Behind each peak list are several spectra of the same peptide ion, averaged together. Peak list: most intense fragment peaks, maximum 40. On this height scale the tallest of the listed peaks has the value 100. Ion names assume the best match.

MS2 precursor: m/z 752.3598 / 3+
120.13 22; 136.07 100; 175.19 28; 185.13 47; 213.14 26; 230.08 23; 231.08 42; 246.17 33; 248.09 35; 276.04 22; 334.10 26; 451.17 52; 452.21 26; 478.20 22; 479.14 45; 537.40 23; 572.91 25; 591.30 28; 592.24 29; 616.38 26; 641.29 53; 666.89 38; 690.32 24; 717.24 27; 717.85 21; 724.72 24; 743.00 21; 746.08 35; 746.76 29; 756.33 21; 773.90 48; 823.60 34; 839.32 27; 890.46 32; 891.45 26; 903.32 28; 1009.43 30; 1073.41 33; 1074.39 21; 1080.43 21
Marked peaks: 175.19 is y1 +R, 246.17 is y2 +A, 641.29 is y5 +HEE, 756.33 is y6 +D, 903.32 is y7 +M(ox), 1073.41 is y9 +GI, 537.40 is y9^2, 572.91 is y10^2 +A, 616.38 is y11^2 +S, 666.89 is y12^2 +T, 717.24 is y13^2 +T, 773.90 is y14^2 +L, 823.60 is y15^2 +V, 334.10 is b3 +Q(deam)FG, 592.24 is b5-18 or b11^2, 120.13 is immonium F, 136.07 is immonium Y, 1074.39 is y9 isotope
Interpretation: Q(deam)FGYIVLTTSAGIM(ox)DHEEAR
How sure: very strong
PTMs: deamidation on Q1 and oxidation on M14
Elemental formula: C98H151N25O34S
Calculated mass: 2254.0576 Da
Intensity explained: 48%
Bonds covered: 13 of 19
Residues whose order the peaks leave open: Q1-G3, Y4-I5, G12-I13, H16-E18

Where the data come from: Sample source (organism): Zea mays. The experiment used HCD for fragmentation. MS2 resolution: low (0.5 m/z tolerance).